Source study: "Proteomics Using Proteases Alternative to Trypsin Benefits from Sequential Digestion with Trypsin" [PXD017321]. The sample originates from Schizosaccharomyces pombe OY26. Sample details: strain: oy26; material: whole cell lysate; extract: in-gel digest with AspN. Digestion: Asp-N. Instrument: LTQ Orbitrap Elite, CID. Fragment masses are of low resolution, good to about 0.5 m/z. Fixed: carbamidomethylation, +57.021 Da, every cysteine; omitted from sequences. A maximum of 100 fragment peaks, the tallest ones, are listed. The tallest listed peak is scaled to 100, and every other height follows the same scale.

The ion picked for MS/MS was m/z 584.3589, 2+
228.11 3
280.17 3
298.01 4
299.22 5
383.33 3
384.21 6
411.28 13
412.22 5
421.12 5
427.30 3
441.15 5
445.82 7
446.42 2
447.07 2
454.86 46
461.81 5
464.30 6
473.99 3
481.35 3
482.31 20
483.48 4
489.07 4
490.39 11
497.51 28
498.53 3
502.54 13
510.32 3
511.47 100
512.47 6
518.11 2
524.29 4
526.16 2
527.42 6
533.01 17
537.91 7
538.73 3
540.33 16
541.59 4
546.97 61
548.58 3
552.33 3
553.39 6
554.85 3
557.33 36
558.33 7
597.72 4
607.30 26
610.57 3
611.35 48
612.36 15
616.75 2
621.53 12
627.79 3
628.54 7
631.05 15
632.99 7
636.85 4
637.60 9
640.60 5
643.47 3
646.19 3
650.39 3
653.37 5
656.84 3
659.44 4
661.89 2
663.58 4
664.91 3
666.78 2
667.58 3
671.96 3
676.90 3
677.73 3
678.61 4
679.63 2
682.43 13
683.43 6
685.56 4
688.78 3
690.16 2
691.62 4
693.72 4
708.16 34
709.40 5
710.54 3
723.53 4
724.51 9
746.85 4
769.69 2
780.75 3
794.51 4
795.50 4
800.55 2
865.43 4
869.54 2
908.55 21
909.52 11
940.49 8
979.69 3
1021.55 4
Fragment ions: 557.33 is y6; 869.54 is y9; 940.49 is y10; 228.11 is b2; 299.22 is b3; 427.30 is b4; 540.33 is b5; 611.35 is b6; 795.50 is b8; 908.55 is b9; 454.86 is b9^2; 1021.55 is b10; 511.47 is b10^2; 546.97 is b11^2; 558.33 is y6+i; 612.36 is b6+i; 909.52 is b9+i
Possible identities: {"VQAKIAPSLLAG": "firm"}
Mods: none; Error: +0.8 ppm; Matched intensity: 45%; Cleavages seen: 9 of 11; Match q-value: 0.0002